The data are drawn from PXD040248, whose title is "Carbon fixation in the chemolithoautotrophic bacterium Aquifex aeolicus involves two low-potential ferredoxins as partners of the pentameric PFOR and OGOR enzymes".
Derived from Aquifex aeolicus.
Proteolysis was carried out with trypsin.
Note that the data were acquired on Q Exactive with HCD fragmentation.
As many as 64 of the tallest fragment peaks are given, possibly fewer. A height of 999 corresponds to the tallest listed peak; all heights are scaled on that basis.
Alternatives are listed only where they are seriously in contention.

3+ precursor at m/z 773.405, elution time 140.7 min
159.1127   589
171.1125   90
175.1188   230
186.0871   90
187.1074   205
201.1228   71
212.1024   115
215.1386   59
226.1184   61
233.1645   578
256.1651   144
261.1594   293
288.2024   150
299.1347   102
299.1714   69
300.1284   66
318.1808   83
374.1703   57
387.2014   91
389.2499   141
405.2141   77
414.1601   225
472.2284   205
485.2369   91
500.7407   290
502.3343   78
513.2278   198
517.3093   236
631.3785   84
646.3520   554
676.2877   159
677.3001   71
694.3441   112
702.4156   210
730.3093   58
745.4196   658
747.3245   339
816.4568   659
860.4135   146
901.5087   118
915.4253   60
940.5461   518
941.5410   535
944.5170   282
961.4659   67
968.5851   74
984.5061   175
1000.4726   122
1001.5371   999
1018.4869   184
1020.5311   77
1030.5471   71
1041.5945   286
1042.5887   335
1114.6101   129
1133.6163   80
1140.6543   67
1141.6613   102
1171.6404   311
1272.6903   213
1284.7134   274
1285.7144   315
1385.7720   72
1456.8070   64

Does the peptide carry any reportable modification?
No, none to report.

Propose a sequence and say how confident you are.
1. SVPNSDVYALTGLGQAVEQTLR | very high

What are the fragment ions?
a2	159.1127
internal-GL	171.1125
y1	175.1188
internal-GQ	186.0871
b2	187.1074
internal-PN	212.1024
internal-LT	215.1386
a3	256.1651
y2	288.2024
internal-PNS	299.1347
internal-LGQ	299.1714
y3	389.2499
internal-PNSD	414.1601
b5	485.2369
internal-PNSDV	513.2278
y4	517.3093
y5	646.3520
y6	745.4196
y7	816.4568
b9-H2O	915.4253
y8	944.5170
y9-NH3	984.5061
y9	1001.5371
y10	1114.6101
y11	1171.6404
y12	1272.6903
y13	1385.7720
y14	1456.8070

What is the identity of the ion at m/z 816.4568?
m/z 816.4568 is identified as y7, representing the last 7 residues (AVEQTLR), charge 1+.

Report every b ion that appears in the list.
b2 and b5.

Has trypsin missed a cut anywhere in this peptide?
No site was missed.